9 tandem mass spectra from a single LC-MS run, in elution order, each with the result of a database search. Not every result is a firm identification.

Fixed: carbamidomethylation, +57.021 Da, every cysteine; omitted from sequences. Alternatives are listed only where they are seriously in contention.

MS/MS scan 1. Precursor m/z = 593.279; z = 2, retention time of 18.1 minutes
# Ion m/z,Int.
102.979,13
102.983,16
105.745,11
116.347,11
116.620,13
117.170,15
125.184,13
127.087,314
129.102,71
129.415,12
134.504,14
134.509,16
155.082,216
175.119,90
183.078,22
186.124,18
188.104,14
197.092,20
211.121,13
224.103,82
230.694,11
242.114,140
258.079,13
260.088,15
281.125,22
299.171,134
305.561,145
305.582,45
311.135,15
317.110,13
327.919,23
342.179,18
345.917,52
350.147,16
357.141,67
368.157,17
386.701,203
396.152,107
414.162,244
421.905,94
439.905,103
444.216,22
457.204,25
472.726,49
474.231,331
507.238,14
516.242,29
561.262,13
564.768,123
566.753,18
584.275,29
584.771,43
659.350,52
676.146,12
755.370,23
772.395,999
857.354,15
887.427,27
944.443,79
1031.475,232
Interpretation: GPSGDP[+15.9949]GKP[+15.9949]GER, 0.75; or none of these, 0.25
Neutral mass: 1184.543 Da
Explained peaks:
y7 772.395
y4 474.231
a2 127.087
b5 414.162
y10 1031.475
b2 155.082
y7 2+ 386.701
b3 242.114
internal P[+15.9949]GK 299.171
y11 2+ 564.768
b5-H2O 396.152
y1 175.119
b3-H2O 224.103
y9 944.443
internal PSGD 357.141
y6 659.350
y9 2+ 472.726
parent-NH3 2+ 584.771
y10 2+ 516.242
parent-H2O 2+ 584.275
y8 887.427
y4-NH3 457.204
y7-NH3 755.370
b4-H2O 281.125
y8 2+ 444.216
internal GK 186.124
internal SGD 260.088
y10-H2O 2+ 507.238

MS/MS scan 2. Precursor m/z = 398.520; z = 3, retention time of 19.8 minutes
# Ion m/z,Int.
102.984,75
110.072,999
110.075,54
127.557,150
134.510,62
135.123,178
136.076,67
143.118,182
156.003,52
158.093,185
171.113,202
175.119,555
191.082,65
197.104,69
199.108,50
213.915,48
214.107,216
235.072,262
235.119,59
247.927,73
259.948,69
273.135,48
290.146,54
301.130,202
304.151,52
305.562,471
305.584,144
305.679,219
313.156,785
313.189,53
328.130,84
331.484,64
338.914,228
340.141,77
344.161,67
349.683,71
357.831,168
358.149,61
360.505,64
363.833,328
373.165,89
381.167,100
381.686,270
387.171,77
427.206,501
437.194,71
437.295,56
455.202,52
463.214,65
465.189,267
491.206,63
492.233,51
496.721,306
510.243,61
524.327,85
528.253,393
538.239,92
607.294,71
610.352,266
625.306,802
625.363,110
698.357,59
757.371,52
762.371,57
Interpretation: NPGYHPTHDR, 0.99
Explained intensity: 54%
Neutral mass: 1192.538 Da
Stretches of unproven order: P2-G3
Explained peaks:
imm H 110.072
y5 625.306
y5 2+ 313.156
y1 175.119
y3 427.206
y4 528.253
y6 2+ 381.686
y3 2+ 214.107
internal YH 301.130
internal PT-CO 171.113
y1-NH3 158.093
y5-H2O 607.294
imm Y 136.076
y7 2+ 463.214
y9 3+ 360.505
y4-H2O 510.243
internal GYH 358.149
internal HP 235.119
y6 762.371
y2 290.146
y5-H2O 2+ 304.151
internal PGYH 455.202
internal PT 199.108
internal YH-CO 273.135

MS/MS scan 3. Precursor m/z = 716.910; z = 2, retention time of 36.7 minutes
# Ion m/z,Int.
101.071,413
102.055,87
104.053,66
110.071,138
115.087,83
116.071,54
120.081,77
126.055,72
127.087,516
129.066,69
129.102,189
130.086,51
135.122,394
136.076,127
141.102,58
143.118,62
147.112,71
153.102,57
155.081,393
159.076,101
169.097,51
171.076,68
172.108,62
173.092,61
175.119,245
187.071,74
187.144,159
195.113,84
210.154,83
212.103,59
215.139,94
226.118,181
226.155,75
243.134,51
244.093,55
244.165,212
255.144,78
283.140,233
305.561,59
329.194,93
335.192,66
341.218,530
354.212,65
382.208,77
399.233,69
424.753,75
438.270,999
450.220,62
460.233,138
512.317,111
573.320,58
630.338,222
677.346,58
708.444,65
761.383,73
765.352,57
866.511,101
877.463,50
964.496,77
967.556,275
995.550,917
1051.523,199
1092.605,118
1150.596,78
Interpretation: RLEIPVTGEPPPK, 0.99
Explained intensity: 42%
Neutral mass: 1431.805 Da
Stretches of unproven order: R1-E3, P5-V6, T7-G8
Explained peaks:
y4 438.270
b9 995.550
y3 341.218
a9 967.556
y2 244.165
y1-H2O 129.102
b10 1092.605
b4 512.317
b8 866.511
imm E 102.055
b3-NH3 382.208
y2-H2O 226.155
b8-H2O 2+ 424.753
y1 147.112
b3 399.233
b6 708.444
y1-NH3 130.086

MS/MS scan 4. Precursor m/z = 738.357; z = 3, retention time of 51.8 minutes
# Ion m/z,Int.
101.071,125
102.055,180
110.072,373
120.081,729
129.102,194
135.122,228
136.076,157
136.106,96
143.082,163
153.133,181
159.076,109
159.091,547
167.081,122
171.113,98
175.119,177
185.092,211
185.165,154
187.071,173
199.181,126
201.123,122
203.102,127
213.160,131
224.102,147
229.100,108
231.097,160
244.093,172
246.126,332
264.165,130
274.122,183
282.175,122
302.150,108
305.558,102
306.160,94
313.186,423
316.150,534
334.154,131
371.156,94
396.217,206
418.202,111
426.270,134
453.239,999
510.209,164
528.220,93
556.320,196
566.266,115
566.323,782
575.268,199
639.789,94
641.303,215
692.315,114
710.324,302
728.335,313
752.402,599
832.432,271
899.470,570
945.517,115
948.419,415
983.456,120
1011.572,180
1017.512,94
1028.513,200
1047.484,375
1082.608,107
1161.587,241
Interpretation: EGFGHLSPTGTTEFWLGNEK[+6.0201], 0.99
Explained intensity: 59%
Neutral mass: 2212.049 Da
Stretches of unproven order: E1-G2, F3-H5, P8-G10
Explained peaks:
y4 453.239
y5 566.323
imm F 120.081
y6 752.402
y7 899.470
imm W 159.091
imm H 110.072
b7 728.335
b7-H2O 710.324
y1-H2O 135.122
b6 641.303
internal SP 185.092
y3 396.217
y8 1028.513
y1 153.133
a1 102.055
b2 187.071
internal NE 244.093
b5-H2O 510.209
internal TE 231.097
internal FW 334.154
y2-H2O 264.165
internal TT 203.102
y2 282.175
internal LS 201.123
internal SP-H2O 167.081
b10 983.456
a2 159.076
internal LG 171.113
y1-NH3 136.106
internal FW-CO 306.160
b5 528.220

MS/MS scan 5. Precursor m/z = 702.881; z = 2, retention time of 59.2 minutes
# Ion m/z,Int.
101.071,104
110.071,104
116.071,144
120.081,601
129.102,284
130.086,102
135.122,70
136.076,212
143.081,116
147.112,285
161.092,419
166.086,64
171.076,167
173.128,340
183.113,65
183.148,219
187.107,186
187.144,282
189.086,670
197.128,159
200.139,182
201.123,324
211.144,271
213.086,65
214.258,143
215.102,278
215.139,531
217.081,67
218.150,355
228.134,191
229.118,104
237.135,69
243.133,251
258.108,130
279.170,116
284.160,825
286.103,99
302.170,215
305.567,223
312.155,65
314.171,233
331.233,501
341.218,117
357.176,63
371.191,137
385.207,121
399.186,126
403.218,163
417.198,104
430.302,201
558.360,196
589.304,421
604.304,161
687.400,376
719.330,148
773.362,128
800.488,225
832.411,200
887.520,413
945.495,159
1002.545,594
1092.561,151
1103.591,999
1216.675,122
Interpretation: TSITDSLEQVLAK, 0.99
Explained intensity: 65%
Neutral mass: 1403.747 Da
Stretches of unproven order: T1-S2
Explained peaks:
y10 1103.591
b3-H2O 284.160
b2 189.086
y9 1002.545
internal IT 215.139
y3 331.233
a2 161.092
y8 887.520
y6 687.400
y2 218.150
y2-NH3 201.123
y1 147.112
y1-H2O 129.102
internal IT-CO 187.144
internal LE 243.133
y7 800.488
b3 302.170
y4 430.302
y5 558.360
internal QV 228.134
y2-H2O 200.139
b2-H2O 171.076
b4 403.218
internal IT-H2O 197.128
internal LEQ 371.191
internal EQ 258.108
y11 1216.675
b4-H2O 385.207
internal QVL 341.218
imm Q 101.071
internal SITD 417.198
y1-NH3 130.086
internal TD 217.081
internal EQV 357.176

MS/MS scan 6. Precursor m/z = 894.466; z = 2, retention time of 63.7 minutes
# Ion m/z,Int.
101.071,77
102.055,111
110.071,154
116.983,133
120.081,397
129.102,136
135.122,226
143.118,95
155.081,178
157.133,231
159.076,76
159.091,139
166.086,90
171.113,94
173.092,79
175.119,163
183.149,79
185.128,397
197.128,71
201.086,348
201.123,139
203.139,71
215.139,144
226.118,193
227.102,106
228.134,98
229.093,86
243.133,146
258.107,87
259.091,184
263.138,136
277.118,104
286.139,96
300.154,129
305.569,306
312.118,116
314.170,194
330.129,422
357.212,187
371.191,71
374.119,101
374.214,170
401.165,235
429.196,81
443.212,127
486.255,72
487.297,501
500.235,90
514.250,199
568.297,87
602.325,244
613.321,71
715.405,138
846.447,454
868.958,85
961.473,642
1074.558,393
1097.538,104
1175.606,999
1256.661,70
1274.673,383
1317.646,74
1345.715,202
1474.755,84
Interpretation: LAEEAVTLDMLDLGAAR, 0.99
Explained intensity: 68%
Neutral mass: 1786.917 Da
Stretches of unproven order: L1-A2, G14-A16
Explained peaks:
y11 1175.606
y9 961.473
y5 487.297
y8 846.447
internal AEE 330.129
b2 185.128
y10 1074.558
y12 1274.673
internal AE 201.086
y6 602.325
internal AEEA 401.165
a2 157.133
y13 1345.715
b5 514.250
b3 314.170
internal EE 259.091
y4 374.214
y1 175.119
internal TL 215.139
internal VT 201.123
y7 715.405
internal EAV 300.154
b4 443.212
internal AEE-H2O 312.118
imm E 102.055
internal DLG 286.139
internal AV-CO 143.118
internal AV 171.113
y14 1474.755
internal EEAV 429.196
internal AE-CO 173.092
a5 486.255
internal TL-H2O 197.128
b6 613.321
y12-H2O 1256.661

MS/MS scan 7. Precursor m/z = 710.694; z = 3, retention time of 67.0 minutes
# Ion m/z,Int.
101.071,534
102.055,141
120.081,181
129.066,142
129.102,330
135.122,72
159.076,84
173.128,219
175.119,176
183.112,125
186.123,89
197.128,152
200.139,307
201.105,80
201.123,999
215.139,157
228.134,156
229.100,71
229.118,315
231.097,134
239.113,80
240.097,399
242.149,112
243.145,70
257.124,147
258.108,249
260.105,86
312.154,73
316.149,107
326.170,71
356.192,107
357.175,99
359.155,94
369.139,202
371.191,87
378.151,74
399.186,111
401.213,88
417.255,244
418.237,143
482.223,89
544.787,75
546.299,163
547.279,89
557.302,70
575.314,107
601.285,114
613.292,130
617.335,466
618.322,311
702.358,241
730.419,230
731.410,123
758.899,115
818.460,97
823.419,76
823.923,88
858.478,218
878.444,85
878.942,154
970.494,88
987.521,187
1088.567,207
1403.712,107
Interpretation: N[+0.9840]LQQEISDLTEQIAEGGKR, 0.65; or NLQQEISDLTEQIAEGGKR with an M+1 precursor, 0.15; or NLQQ[+0.9840]EISDLTEQIAEGGKR, 0.10; or NLQ[+0.9840]QEISDLTEQIAEGGKR, 0.10
Neutral mass: 2129.060 Da
Explained peaks under the best match:
a2 201.123
imm Q 101.071
y6 617.335
internal AEG-H2O 240.097
b2 229.118
internal AEG 258.108
y4 417.255
y13 2+ 702.358
y7 730.419
y8 858.478
y10 1088.567
y9 987.521
y1 175.119
y5 546.299
y16-NH3 2+ 878.942
imm E 102.055
y14 2+ 758.899
internal ISD 316.149
y13 1403.712
b3 357.175
internal TEQ 359.155
y9-NH3 970.494
y15 2+ isotope 823.923
internal QEI 371.191
y16-H2O 2+ 878.444
y15 2+ 823.419
y10 2+ 544.787
internal GGK 243.145

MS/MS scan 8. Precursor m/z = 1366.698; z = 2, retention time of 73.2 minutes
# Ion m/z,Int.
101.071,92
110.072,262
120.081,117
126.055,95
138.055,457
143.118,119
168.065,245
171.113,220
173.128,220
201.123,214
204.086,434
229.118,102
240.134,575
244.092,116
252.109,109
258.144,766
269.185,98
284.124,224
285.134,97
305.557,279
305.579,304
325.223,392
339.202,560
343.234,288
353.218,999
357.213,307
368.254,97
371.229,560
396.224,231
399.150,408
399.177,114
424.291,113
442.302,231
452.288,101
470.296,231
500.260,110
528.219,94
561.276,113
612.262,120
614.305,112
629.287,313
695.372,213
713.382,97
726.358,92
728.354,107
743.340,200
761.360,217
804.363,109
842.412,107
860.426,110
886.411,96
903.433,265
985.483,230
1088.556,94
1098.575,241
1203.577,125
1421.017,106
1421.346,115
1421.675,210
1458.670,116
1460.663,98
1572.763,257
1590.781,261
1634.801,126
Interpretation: GLSLVGGESANIGQALDFVVEN[+0.9840]HFTR with an M+1 precursor, 0.80; or none of these, 0.20
Neutral mass: 2731.381 Da (M+1 peak)
Explained peaks:
b4-H2O 353.218
b3 258.144
b3-H2O 240.134
b4 371.229
internal SLVG 357.213
a4 343.234
y7 903.433
imm H 110.072
b12 1098.575
a5 442.302
b5 470.296
b2 171.113
b8-H2O 695.372
a2 143.118
imm F 120.081
internal GGE 244.092
y6 804.363
b5-H2O 452.288
b8 713.382
y7-NH3 886.411
imm Q 101.071

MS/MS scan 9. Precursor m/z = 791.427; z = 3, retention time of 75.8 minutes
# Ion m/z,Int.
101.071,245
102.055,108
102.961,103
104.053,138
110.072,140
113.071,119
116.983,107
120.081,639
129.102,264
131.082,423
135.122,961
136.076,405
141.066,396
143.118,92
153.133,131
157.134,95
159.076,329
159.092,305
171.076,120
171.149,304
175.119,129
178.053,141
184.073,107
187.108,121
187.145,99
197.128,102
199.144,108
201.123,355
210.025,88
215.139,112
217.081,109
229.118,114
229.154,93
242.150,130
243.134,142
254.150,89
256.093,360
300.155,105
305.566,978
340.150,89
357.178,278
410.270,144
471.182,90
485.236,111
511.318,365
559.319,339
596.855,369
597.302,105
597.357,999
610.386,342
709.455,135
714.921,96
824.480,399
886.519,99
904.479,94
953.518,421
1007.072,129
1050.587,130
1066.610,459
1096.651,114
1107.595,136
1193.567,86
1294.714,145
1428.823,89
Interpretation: GTDSGAQEVVK[+6.0201]DILEDVVTSAVK[+6.0201], 0.99
Explained intensity: 43%
Neutral mass: 2371.259 Da
Stretches of unproven order: G1-T2, D3-V10, S20-V22
Explained peaks:
y1-H2O 135.122
y10 1066.610
a2 131.082
y9 953.518
y8 824.480
b2-H2O 141.066
y5 511.318
b3-H2O 256.093
y6 610.386
b2 159.076
internal QEV 357.178
imm Q 101.071
y12 1294.714
y4 410.270
y21 2+ 1107.595
y7 709.455
y1 153.133
imm E 102.055
y4-NH3 2+ 197.128
y13 2+ 714.921
b6-H2O 471.182
y13 1428.823
b12 1193.567

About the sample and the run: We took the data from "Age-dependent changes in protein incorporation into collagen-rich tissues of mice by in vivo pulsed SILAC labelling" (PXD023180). Sample: Mus musculus. Recorded for this sample: treatment: pulsed SILAC heavy lysine diet. Protein cleavage by trypsin. For these spectra the fragmentation method was HCD.